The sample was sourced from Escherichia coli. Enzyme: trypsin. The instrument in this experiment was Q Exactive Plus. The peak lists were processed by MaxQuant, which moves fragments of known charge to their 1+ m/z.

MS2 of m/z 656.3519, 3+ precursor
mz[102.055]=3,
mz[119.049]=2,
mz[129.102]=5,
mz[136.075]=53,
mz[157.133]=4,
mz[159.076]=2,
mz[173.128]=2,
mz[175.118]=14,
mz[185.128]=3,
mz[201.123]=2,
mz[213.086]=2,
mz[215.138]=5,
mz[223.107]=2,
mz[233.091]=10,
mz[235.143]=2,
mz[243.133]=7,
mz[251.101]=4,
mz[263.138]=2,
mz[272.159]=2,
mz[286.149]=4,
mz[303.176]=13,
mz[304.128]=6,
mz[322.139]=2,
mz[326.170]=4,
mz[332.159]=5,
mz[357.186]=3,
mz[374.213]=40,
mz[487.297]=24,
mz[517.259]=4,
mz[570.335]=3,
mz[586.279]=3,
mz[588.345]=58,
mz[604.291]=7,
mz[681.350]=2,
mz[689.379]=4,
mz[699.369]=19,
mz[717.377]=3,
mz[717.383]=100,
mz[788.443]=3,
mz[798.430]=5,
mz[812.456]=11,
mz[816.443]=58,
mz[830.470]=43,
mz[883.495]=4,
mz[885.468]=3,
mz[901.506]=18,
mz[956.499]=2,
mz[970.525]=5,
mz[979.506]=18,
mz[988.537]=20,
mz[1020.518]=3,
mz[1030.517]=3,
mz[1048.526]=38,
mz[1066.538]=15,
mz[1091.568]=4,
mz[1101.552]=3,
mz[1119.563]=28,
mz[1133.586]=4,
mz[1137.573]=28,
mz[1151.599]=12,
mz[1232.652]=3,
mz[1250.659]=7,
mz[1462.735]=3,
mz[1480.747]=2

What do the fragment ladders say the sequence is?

Neutral precursor mass: 1966.034 Da, from m/z 656.3519 at charge 3+.

Reading from the C-terminal end, the y series starts at water plus a proton (19.018):
y1 175.118: +156.100 = R
y2 303.176: +128.058 = Q
y3 374.213: +71.037 = A
y4 487.297: +113.084 = L/I
y5 588.345: +101.048 = T
y6 717.383: +129.038 = E
y7 830.470: +113.087 = L/I
y8 901.506: +71.036 = A
y9 988.537: +87.031 = S
y10 1151.599: +163.062 = Y
The whole peptide (MH+) lies 815.44 above the last y ion, matching a stretch of undetermined residues

b ladder as read from the N-terminus, with a proton (1.007) as the base:
b? 517.259: +516.252 = a stretch of undetermined residues
b? 604.291: +87.032 = S
b? 717.377: +113.086 = L/I
b? 816.443: +99.066 = V
b? 979.506: +163.063 = Y
b? 1066.538: +87.032 = S
b? 1137.573: +71.035 = A
b? 1250.659: +113.086 = L/I
b? 1480.747: +230.088 = a gap that may be E + T (this step gives no order)

Putting the steps together: (516.252 Da)SLVYSALETLAQR. This is not a full sequence. L = Leu or Ile.

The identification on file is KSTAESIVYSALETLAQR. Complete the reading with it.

KSTAE accounts for the 516.252 gap (calc. 516.254).
Its calculated mass is 1966.037 Da, and the precursor gives 1966.034.

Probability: 99%
Interpreted peaks: 717.383: y6, 588.345: y5, 816.443: b8, 136.075: Imm-Y, 830.470: y7, 374.213: y3, 1048.526: b10-H2O, 1137.573: b11, 1119.563: b11-H2O, 487.297: y4, 988.537: y9, 699.369: b7-H2O, 901.506: y8, 979.506: b9, 1066.538: b10, 175.118: y1, 303.176: y2, 1151.599: y10, 812.456: y7-H2O, 233.091: int. YS-H2O, 1250.659: b12, 243.133: int. LE, 604.291: b6, 304.128: int. YSA-H2O, 970.525: y9-H2O, 798.430: b8-H2O, 215.138: int. TL, 517.259: b5, 689.379: a7, 157.133: int. AL-CO, 1133.586: y10-H2O, 883.495: y8-H2O, 251.101: int. YS, 286.149: y2-NH3, 1462.735: b14-H2O, 185.128: int. AL, 357.186: y3-NH3, 586.279: b6-H2O, 717.377: b7, 1232.652: b12-H2O, 788.443: a8, 570.335: y5-H2O, 102.055: Imm-E, 1480.747: b14, 681.350: b13-H2O(2+), 223.107: int. YS-CO, 201.123: int. SI, 159.076: int. SA, 272.159: int. SAL, 235.143: int. VY-CO, 263.138: int. VY, 173.128: int. SI-CO, 322.139: int. YSA